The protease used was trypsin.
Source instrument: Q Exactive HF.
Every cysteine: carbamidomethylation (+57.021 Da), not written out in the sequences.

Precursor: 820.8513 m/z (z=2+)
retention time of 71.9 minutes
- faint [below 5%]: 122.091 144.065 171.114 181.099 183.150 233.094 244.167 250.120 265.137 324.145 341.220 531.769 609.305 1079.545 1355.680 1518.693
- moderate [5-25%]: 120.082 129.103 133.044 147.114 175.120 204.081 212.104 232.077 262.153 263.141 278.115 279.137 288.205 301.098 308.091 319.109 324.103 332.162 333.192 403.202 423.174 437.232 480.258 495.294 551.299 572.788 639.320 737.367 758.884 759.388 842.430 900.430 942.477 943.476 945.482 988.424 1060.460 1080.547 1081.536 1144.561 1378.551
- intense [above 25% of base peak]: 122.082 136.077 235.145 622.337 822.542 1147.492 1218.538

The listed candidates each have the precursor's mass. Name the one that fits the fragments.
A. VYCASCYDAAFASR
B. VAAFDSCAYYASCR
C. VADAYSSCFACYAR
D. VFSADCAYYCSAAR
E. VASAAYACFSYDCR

Candidate A. In terms of matched b and y ions, the counts are 14 for A, 2 for B, 2 for C, 1 for D and 2 for E.

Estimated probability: 99%
Peak identities: 120.082 [immonium F] | 133.044 [immonium C(cam)] | 136.077 [immonium Y] | 175.120 [y1] | 204.081 [internal-CA-CO] | 232.077 [internal-CA] | 235.145 [a2] | 262.153 [y2] | 263.141 [b2] | 301.098 [internal-CAS-H2O] | 319.109 [internal-CAS] | 324.103 [internal-YC] | 333.192 [y3] | 423.174 [b3] | 480.258 [y4] | 551.299 [y5] | 622.337 [y6] | 737.367 [y7] | 900.430 [y8] | 1060.460 [y9] | 1147.492 [y10] | 1218.538 [y11] | 1378.551 [y12]